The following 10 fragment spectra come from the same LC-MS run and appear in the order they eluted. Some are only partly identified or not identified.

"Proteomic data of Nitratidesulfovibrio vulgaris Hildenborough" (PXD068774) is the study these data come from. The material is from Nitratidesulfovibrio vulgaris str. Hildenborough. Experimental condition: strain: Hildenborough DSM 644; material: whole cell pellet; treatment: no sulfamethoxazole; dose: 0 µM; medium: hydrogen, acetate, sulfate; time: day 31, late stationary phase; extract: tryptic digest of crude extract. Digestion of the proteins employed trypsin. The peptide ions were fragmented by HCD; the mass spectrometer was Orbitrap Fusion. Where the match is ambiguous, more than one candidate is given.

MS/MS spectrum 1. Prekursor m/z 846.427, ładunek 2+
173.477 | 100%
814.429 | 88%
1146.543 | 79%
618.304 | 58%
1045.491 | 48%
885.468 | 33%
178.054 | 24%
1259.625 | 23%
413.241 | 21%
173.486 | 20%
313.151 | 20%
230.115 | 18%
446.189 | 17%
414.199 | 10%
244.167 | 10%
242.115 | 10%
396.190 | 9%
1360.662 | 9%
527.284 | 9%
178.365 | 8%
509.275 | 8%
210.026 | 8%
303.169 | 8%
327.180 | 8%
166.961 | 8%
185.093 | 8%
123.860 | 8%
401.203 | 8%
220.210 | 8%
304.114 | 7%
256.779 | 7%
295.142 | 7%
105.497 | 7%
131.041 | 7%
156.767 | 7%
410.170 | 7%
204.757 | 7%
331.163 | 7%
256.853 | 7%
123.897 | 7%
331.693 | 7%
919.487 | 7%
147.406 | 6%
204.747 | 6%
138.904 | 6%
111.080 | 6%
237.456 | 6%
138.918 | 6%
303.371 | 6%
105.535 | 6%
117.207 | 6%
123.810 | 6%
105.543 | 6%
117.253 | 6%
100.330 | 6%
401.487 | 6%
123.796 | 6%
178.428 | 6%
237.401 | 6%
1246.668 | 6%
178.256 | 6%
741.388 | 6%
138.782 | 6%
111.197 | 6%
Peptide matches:
* TTGATITC[Carbamidomethyl]APVPQSMR as its M+1 isotope, probability 0.90
Mods: carbamidomethylation on C8
Calculated monoisotopic mass: 1689.8178 Da
Share of listed intensity explained: 48%
Backbone bonds with an ion: 7 of 15
Fragment assignments: 618.30 [y5], 814.43 [y7], 885.47 [y8], 1045.49 [y9], 1146.54 [y10], 1259.63 [y11], 1360.66 [y12], 331.16 [b4], 185.09 [b2-18], 242.12 [b3-18], 313.15 [b4-18], 414.20 [b5-18], 527.28 [b6-18], 303.17 [a4], 230.12 [int TGA], 509.28 [int PVPQS]

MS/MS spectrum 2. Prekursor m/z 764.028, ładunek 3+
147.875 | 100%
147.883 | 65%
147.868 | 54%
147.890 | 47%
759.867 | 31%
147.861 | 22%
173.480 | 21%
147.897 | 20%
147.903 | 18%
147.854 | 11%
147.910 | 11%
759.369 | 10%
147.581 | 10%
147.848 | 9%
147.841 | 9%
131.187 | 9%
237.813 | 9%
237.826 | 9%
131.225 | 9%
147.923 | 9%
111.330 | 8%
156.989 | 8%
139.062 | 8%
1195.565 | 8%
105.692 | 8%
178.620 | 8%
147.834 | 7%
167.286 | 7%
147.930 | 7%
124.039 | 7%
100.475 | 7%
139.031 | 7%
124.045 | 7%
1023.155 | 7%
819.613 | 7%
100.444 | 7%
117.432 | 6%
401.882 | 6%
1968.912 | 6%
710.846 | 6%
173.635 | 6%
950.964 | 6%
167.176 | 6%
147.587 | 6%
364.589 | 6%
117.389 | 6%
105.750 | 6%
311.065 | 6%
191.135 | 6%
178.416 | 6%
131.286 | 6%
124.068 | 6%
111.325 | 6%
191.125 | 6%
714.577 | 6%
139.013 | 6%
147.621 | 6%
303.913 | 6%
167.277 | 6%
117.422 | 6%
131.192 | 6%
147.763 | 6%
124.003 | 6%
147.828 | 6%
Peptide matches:
* QTSPADTAPPQTYDEGLEGGVR as its M+1 isotope, probability 0.60
Fragment assignments: 710.85 [y13^2+], 759.37 [y14^2+], 1195.57 [b12], 759.87 [y14^2+ iso1]

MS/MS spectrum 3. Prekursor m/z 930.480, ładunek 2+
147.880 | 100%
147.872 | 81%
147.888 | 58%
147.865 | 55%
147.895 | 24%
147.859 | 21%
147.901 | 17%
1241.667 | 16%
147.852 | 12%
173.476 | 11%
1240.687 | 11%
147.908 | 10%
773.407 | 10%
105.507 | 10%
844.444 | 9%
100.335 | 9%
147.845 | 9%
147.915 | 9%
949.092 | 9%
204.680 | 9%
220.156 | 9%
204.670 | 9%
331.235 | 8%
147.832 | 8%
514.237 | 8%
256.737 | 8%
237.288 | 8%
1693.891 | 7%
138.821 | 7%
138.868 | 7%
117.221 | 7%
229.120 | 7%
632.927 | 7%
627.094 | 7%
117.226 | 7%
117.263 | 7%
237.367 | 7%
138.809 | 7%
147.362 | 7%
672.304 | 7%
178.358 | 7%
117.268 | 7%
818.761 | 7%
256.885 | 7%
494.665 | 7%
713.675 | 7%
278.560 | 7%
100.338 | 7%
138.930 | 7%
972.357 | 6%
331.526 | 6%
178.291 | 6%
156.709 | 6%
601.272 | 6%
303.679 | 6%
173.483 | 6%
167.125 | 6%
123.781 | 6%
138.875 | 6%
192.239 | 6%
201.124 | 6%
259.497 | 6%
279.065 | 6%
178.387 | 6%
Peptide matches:
* DIMTASPVTVAPDTEIAK as its M+1 isotope, probability 0.75
Fragment assignments: 331.24 [y3], 773.41 [y7], 844.44 [y8], 1240.69 [y12], 229.12 [b2], 514.24 [b5-18], 601.27 [b6-18], 201.12 [a2]

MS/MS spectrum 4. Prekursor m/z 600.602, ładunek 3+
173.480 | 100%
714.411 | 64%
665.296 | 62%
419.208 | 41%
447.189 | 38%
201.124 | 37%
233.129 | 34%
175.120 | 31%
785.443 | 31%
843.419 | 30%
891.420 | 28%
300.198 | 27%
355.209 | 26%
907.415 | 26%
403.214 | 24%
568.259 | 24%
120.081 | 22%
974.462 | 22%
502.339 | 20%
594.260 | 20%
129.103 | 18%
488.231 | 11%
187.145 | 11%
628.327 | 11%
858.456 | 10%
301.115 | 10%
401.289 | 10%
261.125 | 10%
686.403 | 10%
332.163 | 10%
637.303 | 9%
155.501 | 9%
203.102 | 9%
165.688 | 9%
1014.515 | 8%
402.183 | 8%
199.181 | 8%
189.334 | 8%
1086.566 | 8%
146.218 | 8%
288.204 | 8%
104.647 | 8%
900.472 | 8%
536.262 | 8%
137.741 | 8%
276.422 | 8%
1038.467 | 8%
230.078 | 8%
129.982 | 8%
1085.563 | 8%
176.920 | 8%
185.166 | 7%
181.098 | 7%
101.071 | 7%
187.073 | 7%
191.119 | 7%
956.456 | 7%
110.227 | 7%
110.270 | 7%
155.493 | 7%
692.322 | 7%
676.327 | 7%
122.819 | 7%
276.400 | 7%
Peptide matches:
* PYADFAPMGGTC[Carbamidomethyl]IPM[Oxidation]R, probability 0.90
* PYADFAPM[Oxidation]GGTC[Carbamidomethyl]IPMR, probability 0.05
Positional isomers that this scan does not fully resolve.
Mods: carbamidomethylation on C12 and oxidation on M15
Calculated monoisotopic mass: 1798.7841 Da
Share of listed intensity explained: 41%
Backbone bonds with an ion: 10 of 15
Fragment assignments (best match): 175.12 [y1], 419.21 [y3], 692.32 [y5], 907.42 [y8], 1038.47 [y9], 568.26 [y10^2+], 261.13 [b2], 332.16 [b3], 447.19 [b4], 594.26 [b5], 665.30 [b6], 355.21 [y3-64], 402.18 [y3-17], 628.33 [y5-64], 843.42 [y8-64], 974.46 [y9-64], 536.26 [y10-64^2+], 233.13 [a2], 637.30 [a6], 120.08 [immonium F]

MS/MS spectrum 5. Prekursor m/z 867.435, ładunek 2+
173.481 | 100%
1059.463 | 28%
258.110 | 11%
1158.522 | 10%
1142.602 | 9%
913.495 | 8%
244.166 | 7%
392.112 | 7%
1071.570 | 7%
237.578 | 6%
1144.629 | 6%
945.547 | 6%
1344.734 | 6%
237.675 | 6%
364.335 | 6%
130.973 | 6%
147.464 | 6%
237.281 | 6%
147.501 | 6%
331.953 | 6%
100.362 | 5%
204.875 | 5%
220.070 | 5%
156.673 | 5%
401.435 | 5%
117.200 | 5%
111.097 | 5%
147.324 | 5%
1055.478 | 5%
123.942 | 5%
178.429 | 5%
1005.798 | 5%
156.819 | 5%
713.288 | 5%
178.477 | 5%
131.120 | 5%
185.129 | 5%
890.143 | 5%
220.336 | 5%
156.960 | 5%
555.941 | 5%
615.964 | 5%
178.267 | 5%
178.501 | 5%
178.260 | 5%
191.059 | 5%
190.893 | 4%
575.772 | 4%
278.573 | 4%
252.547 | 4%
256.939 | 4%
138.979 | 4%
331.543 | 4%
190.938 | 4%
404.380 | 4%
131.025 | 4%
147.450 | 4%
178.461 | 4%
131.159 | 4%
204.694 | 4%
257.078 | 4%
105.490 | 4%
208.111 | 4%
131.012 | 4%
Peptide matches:
* DAAMAEAQGVDVLFAPK as its M+1 isotope, probability 0.55
Fragment assignments: 244.17 [y2], 945.55 [y9], 1144.63 [y11], 1344.73 [y13], 258.11 [b3], 1059.46 [b11], 1158.52 [b12]

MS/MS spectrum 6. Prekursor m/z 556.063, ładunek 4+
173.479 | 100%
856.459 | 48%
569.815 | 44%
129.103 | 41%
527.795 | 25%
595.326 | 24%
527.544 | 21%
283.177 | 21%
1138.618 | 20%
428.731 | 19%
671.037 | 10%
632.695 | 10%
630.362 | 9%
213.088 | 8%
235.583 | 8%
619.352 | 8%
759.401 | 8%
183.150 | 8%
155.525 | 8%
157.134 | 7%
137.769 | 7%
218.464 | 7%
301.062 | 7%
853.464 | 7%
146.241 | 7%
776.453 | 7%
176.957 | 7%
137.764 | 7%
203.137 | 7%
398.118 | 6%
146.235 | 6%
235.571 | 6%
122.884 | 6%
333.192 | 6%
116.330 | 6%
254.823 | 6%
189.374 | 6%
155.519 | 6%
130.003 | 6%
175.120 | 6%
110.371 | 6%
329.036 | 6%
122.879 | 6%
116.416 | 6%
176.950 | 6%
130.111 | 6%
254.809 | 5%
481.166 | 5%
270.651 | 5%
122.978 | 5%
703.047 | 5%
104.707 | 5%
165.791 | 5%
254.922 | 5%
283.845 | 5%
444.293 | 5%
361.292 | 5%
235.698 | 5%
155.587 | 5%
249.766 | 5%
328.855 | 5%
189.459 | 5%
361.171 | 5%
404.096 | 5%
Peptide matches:
* LPDTELSVKVPGKPEGEVVAR as its M+1 isotope, probability 0.99
Mods: none
Calculated monoisotopic mass: 2219.2161 Da
Share of listed intensity explained: 37%
Backbone bonds with an ion: 10 of 20
Fragment assignments: 175.12 [y1], 444.29 [y4], 630.36 [y6], 759.40 [y7], 856.46 [y8], 428.73 [y8^2+], 328.86 [y9^3+], 1138.62 [y11], 569.82 [y11^2+], 619.35 [y12^2+], 776.45 [y15^2+], 703.05 [y20^3+], 527.54 [y20^4+], 183.15 [a2], 283.18 [int PGK], 527.80 [y20^4+ iso1]

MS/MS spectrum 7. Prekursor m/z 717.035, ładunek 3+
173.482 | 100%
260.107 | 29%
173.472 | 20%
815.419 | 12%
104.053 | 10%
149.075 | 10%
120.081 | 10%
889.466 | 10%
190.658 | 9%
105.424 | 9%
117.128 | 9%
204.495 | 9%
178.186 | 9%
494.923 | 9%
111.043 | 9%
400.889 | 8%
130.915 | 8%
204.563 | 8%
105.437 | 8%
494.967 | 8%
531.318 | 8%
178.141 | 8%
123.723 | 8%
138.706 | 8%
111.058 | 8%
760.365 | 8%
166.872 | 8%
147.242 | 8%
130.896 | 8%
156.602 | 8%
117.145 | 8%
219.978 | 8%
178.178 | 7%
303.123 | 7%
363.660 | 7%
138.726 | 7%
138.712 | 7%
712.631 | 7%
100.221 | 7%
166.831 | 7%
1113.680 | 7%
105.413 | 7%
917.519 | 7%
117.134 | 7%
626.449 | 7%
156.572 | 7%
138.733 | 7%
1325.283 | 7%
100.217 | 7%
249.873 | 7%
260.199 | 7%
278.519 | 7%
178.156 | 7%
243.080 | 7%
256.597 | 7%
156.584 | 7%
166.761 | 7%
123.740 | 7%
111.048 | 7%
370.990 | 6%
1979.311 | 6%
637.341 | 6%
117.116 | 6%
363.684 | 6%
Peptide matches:
* MQLFDQLEEVQEKN[Deamidated]GVIK, probability 0.55
Fragment assignments: 260.20 [y2], 531.32 [y5], 637.34 [y11^2+], 815.42 [y14^2+], 260.11 [b2], 243.08 [b2-17], 104.05 [immonium M], 120.08 [immonium F]

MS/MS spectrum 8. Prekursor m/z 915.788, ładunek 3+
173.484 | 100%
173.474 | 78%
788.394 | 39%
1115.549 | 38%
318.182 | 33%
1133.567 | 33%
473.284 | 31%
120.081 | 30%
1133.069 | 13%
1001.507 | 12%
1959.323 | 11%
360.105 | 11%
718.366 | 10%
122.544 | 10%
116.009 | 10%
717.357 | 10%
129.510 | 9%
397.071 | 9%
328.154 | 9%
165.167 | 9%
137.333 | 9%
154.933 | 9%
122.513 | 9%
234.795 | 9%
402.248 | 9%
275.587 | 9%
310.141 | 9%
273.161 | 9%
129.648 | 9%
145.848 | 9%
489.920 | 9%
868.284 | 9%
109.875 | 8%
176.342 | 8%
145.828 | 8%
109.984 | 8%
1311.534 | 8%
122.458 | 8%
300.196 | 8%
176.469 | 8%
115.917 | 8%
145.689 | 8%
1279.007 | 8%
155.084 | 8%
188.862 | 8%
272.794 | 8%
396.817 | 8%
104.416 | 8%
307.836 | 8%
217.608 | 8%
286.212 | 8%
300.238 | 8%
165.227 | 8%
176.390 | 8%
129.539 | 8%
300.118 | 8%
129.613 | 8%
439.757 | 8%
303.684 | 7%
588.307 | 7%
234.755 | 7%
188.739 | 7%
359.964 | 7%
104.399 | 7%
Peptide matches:
* GLFYPPDPGSQAVSTLGGNVAEN[Deamidated]AGGLR, probability 0.90
Mods: deamidation on N23
Calculated monoisotopic mass: 2744.3406 Da
Share of listed intensity explained: 31%
Backbone bonds with an ion: 9 of 27
Fragment assignments: 402.25 [y4], 473.28 [y5], 588.31 [y6], 717.36 [y7], 788.39 [y8], 1001.51 [y10], 1115.55 [y12], 1133.07 [y24^2+], 318.18 [b3], 310.14 [int PPD], 120.08 [immonium F], 1133.57 [y24^2+ iso1]

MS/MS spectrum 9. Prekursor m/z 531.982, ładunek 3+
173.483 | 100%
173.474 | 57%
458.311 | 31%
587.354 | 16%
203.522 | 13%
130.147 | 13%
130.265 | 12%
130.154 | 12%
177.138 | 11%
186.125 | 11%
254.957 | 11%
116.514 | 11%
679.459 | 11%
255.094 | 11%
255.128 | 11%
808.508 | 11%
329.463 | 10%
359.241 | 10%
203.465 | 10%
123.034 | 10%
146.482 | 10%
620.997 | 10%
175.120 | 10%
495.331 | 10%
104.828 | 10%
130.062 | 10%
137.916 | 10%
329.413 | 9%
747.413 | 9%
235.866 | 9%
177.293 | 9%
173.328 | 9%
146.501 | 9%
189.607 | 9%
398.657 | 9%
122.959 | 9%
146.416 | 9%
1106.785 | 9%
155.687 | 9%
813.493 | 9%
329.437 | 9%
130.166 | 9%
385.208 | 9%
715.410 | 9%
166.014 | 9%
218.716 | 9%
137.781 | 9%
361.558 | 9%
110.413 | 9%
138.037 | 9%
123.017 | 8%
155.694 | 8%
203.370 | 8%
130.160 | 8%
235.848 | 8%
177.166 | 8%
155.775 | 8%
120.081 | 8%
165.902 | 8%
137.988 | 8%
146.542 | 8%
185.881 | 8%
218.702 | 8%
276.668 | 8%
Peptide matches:
* [Carbamidomethyl]-KIPVLAEAQEVIAR, probability 0.65
* K[Carbamidomethyl]IPVLAEAQEVIAR, probability 0.20
Positional isomers that this scan does not fully resolve.
Fragment assignments (best match): 175.12 [y1], 359.24 [y3], 458.31 [y4], 587.35 [y5], 715.41 [y6], 186.13 [b1], 495.33 [b4], 679.46 [b6]

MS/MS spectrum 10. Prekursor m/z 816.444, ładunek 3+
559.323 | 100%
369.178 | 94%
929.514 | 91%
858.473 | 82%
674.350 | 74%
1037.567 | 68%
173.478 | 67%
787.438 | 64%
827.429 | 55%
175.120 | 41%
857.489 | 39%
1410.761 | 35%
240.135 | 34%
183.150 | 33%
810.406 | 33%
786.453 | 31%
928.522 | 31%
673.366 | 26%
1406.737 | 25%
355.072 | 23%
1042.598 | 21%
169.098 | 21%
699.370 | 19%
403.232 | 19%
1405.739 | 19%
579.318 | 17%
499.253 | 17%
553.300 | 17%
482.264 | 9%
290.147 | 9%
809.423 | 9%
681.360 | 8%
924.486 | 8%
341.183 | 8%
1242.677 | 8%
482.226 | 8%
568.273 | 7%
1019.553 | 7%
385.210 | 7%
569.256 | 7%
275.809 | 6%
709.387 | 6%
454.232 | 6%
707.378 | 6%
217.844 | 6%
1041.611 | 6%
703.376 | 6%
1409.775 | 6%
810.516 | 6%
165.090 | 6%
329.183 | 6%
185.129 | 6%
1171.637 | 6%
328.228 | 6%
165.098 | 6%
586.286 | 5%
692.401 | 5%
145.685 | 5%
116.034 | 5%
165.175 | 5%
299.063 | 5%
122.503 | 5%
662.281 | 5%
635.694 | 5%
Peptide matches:
* LGDNVSLQPIPAAELAAIN[Deamidated]GVLDR, probability 0.98
Mods: deamidation on N19
Calculated monoisotopic mass: 2446.3068 Da
Share of listed intensity explained: 74%
Backbone bonds with an ion: 17 of 23
Fragment assignments: 175.12 [y1], 290.15 [y2], 403.23 [y3], 559.32 [y5], 674.35 [y6], 787.44 [y7], 858.47 [y8], 929.51 [y9], 1042.60 [y10], 1171.64 [y11], 1242.68 [y12], 1410.76 [y14], 499.25 [b5], 586.29 [b6], 699.37 [b7], 827.43 [b8], 924.49 [b9], 1037.57 [b10], 1405.74 [b14], 482.23 [b5-17], 568.27 [b6-18], 569.26 [b6-17], 681.36 [b7-18], 809.42 [b8-18], 810.41 [b8-17], 1019.55 [b10-18], 169.10 [int PA], 185.13 [int LA], 240.14 [int PAA], 329.18 [int SLQ], 369.18 [int PAAE], 385.21 [int AAEL], 482.26 [int PAAEL], 553.30 [int PAAELA], 579.32 [int PIPAAE], 1406.74 [b14 iso1]